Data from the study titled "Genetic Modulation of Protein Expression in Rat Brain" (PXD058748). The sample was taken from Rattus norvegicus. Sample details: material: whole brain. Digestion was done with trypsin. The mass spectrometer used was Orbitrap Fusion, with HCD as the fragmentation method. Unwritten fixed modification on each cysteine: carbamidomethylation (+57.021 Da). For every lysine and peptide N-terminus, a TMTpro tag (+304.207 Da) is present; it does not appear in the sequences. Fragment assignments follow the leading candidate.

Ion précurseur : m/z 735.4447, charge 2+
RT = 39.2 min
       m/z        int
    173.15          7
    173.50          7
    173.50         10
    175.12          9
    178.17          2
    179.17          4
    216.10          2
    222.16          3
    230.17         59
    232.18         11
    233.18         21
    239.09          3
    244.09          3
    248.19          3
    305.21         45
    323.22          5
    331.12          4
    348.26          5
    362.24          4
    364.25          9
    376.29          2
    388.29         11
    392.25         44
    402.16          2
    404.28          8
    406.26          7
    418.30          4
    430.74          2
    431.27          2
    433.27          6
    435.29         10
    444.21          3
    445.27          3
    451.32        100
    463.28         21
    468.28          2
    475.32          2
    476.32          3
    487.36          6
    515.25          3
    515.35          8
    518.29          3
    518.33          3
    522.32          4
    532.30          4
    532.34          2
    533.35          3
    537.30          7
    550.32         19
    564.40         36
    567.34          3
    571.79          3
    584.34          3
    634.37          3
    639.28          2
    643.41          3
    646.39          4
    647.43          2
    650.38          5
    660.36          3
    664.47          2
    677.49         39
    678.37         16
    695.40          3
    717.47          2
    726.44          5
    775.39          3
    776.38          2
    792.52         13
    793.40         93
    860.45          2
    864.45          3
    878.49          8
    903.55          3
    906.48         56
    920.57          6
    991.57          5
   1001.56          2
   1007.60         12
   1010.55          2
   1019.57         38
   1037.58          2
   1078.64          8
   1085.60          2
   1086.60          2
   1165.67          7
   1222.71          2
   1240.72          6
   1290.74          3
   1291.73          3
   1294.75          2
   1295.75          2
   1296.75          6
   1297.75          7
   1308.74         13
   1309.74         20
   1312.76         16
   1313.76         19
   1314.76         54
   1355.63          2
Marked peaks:
* 216.10 = internal-SQ
* 244.09 = internal-QD
* 305.21 = whole tag
* 331.12 = internal-SQD
* 364.25 = a1
* 392.25 = b1
* 402.16 = internal-ASQD
* 435.29 = a2
* 444.21 = internal-SQDL
* 445.27 = b2-H2O
* 451.32 = y1
* 463.28 = b2
* 522.32 = a3
* 532.30 = b3-H2O
* 550.32 = b3
* 564.40 = y2
* 650.38 = a4
* 660.36 = b4-H2O
* 677.49 = y3
* 678.37 = b4
* 726.44 = p-H2O++
* 775.39 = b5-H2O
* 776.38 = b5-NH3
* 792.52 = y4
* 793.40 = b5
* 878.49 = a6
* 903.55 = y5-NH3
* 906.48 = b6
* 920.57 = y5
* 991.57 = a7
* 1001.56 = b7-H2O
* 1007.60 = y6
* 1019.57 = b7
* 1078.64 = y7
Proposed peptide: SASQDLIK
Estimated probability: 0.99
PTMs: only the fixed ones | Mass error: +0.1 ppm | Matched intensity: 59% | Protein match: LIM and calponin homology domains 1 (Limch1, A0A8I5XVC5) | Position in protein: 827-834 | Precursor neutral mass: 1468.875 Da | Order not shown by the fragments: none